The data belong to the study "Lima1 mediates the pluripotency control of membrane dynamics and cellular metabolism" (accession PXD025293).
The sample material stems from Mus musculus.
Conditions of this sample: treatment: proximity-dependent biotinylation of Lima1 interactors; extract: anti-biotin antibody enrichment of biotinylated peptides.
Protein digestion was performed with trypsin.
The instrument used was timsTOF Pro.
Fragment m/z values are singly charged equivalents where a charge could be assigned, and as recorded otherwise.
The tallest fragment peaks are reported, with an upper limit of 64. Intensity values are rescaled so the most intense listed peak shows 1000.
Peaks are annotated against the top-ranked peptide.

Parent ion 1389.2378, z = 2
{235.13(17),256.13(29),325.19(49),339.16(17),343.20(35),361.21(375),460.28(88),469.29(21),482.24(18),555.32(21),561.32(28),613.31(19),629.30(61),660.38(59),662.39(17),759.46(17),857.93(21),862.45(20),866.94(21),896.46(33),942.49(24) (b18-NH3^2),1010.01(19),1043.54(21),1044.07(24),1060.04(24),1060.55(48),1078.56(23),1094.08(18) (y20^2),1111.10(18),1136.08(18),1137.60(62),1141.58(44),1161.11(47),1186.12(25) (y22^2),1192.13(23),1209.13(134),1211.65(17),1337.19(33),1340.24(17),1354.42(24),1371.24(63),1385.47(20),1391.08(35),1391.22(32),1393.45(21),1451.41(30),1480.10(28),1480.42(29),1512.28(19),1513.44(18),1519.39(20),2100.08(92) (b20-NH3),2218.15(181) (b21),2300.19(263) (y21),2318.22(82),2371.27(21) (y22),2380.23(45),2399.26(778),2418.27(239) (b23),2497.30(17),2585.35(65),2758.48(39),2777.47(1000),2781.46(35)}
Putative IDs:
#1 IVGHALLLGSYLDGRFSTSETVTGRK 40%